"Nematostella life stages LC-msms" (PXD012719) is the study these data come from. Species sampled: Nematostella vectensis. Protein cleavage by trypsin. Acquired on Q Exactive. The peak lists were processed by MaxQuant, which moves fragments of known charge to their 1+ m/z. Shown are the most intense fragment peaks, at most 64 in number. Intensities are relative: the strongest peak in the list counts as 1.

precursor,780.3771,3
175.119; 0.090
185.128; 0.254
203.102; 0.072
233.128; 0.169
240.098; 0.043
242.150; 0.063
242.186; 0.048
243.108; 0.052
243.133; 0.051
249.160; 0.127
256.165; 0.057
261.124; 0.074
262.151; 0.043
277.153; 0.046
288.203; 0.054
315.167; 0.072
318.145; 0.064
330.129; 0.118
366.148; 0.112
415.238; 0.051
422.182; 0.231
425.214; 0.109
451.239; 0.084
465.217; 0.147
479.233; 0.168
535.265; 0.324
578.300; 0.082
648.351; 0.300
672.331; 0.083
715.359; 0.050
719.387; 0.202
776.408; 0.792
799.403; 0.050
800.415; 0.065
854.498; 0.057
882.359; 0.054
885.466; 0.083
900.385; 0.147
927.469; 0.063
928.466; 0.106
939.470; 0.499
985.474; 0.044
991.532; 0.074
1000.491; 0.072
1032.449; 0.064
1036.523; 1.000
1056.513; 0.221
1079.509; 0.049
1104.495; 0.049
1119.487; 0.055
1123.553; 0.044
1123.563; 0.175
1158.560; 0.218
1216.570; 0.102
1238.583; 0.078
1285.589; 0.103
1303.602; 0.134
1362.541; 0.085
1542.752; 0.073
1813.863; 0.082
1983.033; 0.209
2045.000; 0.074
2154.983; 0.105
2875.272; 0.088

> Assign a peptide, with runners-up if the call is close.
IAASDKEGIDTDSPYGALIC(cam)SR (99%)

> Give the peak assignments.
175.119 y1
262.151 y2
422.182 y3
535.265 y4
648.351 y5
719.387 y6
776.408 y7
939.470 y8
1036.523 y9
1123.553 y10
1238.583 y11
2154.983 y20
185.128 b2
256.165 b3
715.359 b7
885.466 b9
1000.491 b10
1216.570 b12
1303.602 b13
1285.589 b13-18
233.128 internal PY-28
242.150 internal GAL
261.124 internal PY
315.167 internal KEG
318.145 internal PYG

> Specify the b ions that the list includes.
b2, b3, b7, b9, b10, b12 and b13.

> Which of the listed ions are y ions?
y1, y2, y3, y4, y5, y6, y7, y8, y9, y10, y11 and y20.

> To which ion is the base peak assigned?
The identity of the m/z 1036.523 peak is y9: the last 9 residues (PYGALICSR), charge 1+.